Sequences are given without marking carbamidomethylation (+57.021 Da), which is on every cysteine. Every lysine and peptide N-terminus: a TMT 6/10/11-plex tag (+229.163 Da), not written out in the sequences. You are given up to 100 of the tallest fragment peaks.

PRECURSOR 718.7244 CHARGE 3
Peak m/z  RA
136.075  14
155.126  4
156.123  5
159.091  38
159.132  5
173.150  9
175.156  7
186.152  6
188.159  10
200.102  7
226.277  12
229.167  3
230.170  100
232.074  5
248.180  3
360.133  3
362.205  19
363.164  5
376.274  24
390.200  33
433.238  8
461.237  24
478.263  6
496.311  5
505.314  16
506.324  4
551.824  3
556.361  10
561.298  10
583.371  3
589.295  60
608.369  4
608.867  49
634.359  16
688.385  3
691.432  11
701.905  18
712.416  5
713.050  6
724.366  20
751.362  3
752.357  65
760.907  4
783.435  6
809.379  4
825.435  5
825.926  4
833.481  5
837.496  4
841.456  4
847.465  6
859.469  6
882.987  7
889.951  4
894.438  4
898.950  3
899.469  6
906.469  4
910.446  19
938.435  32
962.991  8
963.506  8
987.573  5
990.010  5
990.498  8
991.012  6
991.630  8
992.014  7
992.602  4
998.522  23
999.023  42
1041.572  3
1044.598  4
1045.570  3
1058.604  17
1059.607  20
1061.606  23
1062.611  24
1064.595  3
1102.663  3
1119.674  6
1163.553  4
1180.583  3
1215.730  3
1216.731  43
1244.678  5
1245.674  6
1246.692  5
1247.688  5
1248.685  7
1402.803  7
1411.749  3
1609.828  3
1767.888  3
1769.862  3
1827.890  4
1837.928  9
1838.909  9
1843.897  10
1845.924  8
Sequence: CAQYWPQKEEK
Reliability: 99%
Molecular formula: C89[13C]12H155N20[15N]3O26S; Theoretical neutral mass: 2153.1548 Da; Matched intensity: 60%; Organism: Homo sapiens; Neutral mass: 2153.151 Da; Order not shown by the fragments: none
Assignments: 230.17 -> tag ion | 752.36 -> b4 | 589.30 -> b3 | 608.87 -> y6 2+ | 1216.73 -> y6 | 159.09 -> immonium W | 390.20 -> b1 | 938.44 -> b5 | 376.27 -> y1 | 461.24 -> b2 | 724.37 -> a4 | 362.21 -> a1 | 910.45 -> a5 | 701.91 -> y7 2+ | 634.36 -> y3 | 505.31 -> y2 | 136.08 -> immonium Y | 561.30 -> a3 | 433.24 -> a2 | 200.10 -> internal AQ | 1402.80 -> y7 | 882.99 -> y10 2+ | 783.44 -> y8 2+ | 713.05 -> precursor-NH3 3+ | 1119.67 -> y5 | 847.47 -> y9 2+ | 496.31 -> y4 2+ | 363.16 -> internal AQY | 825.44 -> b9 2+ | 712.42 -> internal PQKE | 889.95 -> b10 2+ | 1163.55 -> b7 | 760.91 -> b8 2+ | 841.46 -> internal PQKEE | 583.37 -> internal PQK | 551.82 -> y5-NH3 2+

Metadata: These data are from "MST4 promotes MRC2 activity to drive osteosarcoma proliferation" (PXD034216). Species of origin: Homo sapiens. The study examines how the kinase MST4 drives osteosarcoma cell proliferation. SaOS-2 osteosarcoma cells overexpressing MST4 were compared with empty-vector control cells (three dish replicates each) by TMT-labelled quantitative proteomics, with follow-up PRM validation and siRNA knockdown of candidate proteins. Sample conditions: strain: SaOS-2; material: osteosarcoma cells; tmt mix: MST4 overexpression and empty vector control, three replicates each. The peptides result from digestion with trypsin. Recorded with HCD fragmentation (instrument: Orbitrap Fusion).